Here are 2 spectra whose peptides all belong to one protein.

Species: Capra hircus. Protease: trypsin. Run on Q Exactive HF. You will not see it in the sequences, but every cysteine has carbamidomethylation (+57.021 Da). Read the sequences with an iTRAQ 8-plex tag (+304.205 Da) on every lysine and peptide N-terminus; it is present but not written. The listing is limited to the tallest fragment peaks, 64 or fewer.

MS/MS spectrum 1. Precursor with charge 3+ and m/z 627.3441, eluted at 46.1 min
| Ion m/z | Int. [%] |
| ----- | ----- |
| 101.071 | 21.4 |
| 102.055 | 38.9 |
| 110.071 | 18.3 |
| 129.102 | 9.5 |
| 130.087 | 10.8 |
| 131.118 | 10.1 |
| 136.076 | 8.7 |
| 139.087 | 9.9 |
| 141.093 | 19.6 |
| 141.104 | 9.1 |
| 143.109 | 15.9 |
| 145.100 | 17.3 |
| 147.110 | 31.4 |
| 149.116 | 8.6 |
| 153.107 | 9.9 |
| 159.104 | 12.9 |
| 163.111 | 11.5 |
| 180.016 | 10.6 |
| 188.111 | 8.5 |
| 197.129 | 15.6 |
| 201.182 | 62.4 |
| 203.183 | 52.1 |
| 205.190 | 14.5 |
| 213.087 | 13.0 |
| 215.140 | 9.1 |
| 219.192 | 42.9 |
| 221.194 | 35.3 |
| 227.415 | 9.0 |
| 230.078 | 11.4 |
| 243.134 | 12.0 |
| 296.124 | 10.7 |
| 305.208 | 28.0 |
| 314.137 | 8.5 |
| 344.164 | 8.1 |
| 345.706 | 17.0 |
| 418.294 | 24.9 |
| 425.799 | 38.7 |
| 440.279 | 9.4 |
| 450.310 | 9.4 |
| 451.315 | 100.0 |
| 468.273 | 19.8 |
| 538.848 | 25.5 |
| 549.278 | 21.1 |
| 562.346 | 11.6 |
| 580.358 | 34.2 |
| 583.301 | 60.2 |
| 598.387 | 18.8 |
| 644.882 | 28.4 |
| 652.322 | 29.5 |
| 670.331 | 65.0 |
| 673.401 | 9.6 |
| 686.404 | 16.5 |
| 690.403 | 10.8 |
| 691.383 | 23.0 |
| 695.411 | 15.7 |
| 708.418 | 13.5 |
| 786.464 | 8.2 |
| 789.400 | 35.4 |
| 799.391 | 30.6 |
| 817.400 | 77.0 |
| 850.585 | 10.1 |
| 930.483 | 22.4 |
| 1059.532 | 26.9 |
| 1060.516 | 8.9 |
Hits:
1. YDSFIELQEK - 0.99
Explained peaks:
imm Q: 101.071
imm E: 102.055
imm Y: 136.076
cleaved tag: 305.208
y3-H2O++: 345.706
a1+: 440.279
y1+: 451.315
b1+: 468.273
y2-H2O+: 562.346
y2+: 580.358
b2+: 583.301
b3-H2O+: 652.322
b3+: 670.331
y3-H2O+: 690.403
y3-NH3+: 691.383
y3+: 708.418
a4+: 789.400
b4-H2O+: 799.391
b4+: 817.400
b5+: 930.483
b6+: 1059.532

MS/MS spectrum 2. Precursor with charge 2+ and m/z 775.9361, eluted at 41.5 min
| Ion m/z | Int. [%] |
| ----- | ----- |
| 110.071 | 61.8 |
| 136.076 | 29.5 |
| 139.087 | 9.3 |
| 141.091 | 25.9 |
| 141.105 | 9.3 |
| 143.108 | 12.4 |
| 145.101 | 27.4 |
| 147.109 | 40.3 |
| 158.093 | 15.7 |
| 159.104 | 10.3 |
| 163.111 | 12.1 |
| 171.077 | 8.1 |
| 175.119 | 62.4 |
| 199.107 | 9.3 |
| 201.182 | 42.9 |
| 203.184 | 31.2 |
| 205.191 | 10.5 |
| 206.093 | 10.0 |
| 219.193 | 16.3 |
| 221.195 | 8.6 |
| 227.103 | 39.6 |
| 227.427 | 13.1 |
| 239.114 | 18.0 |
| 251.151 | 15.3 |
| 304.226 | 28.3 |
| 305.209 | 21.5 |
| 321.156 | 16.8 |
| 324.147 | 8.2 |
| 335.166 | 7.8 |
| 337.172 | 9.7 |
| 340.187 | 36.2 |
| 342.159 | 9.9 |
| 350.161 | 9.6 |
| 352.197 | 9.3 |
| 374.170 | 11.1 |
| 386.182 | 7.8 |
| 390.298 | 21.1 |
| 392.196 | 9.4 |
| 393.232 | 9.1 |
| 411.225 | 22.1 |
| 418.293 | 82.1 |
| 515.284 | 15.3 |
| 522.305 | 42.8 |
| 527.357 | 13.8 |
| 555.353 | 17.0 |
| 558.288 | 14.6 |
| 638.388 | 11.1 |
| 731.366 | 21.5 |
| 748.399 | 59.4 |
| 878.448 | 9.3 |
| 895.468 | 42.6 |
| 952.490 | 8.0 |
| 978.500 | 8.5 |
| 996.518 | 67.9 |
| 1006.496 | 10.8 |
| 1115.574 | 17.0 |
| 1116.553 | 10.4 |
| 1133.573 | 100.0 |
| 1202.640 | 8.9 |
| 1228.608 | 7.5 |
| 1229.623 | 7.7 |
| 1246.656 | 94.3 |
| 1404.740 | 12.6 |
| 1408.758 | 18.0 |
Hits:
1. LHTFPELAYR - 0.99
Explained peaks:
imm H: 110.071
imm Y: 136.076
y1-NH3+: 158.093
y1+: 175.119
int. PE-CO: 199.107
int. PE: 227.103
int. HT: 239.114
y2-NH3+: 321.156
int. PEL: 340.187
int. FPE: 374.170
int. HTF: 386.182
a1+: 390.298
y3-NH3+: 392.196
int. PELA: 411.225
b1+: 418.293
b6++: 515.284
y4+: 522.305
a2+: 527.357
b2+: 555.353
y9-H2O++: 558.288
b3-H2O+: 638.388
y6-NH3+: 731.366
y6+: 748.399
y7-NH3+: 878.448
y7+: 895.468
y8-H2O+: 978.500
y8+: 996.518
y9-H2O+: 1115.574
y9-NH3+: 1116.553
y9+: 1133.573

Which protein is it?
Phenylalanine--tRNA ligase beta subunit (FARSB, A0A8C2NP68).

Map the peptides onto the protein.
YDSFIELQEK (136-145), LHTFPELAYR (296-305).

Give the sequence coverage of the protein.
The sequence coverage is 20 of 616 residues, equal to 3%.